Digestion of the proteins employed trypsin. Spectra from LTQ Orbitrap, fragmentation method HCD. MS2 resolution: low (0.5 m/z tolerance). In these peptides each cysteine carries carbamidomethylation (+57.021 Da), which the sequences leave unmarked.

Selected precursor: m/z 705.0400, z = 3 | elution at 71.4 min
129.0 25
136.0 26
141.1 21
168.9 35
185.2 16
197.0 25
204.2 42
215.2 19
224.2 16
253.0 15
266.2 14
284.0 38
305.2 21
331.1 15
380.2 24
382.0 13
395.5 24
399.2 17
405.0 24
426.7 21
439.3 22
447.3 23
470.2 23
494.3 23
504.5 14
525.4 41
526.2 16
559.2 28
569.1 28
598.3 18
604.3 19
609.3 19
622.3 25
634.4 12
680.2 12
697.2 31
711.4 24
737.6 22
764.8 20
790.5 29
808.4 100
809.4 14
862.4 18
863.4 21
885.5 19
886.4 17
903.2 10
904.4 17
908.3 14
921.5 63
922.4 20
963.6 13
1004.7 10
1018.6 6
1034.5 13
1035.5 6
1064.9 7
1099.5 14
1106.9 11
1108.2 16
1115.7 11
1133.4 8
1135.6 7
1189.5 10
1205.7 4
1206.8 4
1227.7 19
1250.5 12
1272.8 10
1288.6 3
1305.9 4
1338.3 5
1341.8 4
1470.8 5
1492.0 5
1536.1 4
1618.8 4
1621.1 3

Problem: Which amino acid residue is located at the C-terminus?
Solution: Lysine [K].

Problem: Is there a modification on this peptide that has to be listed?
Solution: No, none to report.

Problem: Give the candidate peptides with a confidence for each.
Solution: ELHLENNALTAVPAGLADHK (secure)

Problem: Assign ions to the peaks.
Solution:
* 808.4 = y_8
* 921.5 = b_8
* 284.0 = y_2
* 790.5 = y_8-H2O
* 622.3 = b_5
* 129.0 = y_1-H2O
* 405.0 = y_8^2
* 711.4 = y_7
* 380.2 = b_3
* 470.2 = y_4
* 737.6 = b_14^2 or y_15-H2O^2
* 922.4 = b_8 13C
* 604.3 = b_5-H2O or b_11^2
* 399.2 = y_3
* 904.4 = b_8-NH3
* 266.2 = y_2-H2O
* 809.4 = y_8 13C
* 1034.5 = b_9
* 1189.5 = b_11-NH3
* 1135.6 = b_10
* 1035.5 = b_9 13C
* 1206.8 = b_11
* 1288.6 = b_12-NH3

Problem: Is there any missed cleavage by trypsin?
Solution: No, none.

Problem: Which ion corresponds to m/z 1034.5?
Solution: Peak m/z 1034.5 -> b_9: the first 9 residues (ELHLENNAL), charge 1+.

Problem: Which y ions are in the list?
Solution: y2, y3, y4, y7 and y8.

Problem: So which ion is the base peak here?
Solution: Ion: y_8. m/z: 808.4. Corresponds to the last 8 residues (PAGLADHK), charge 1+.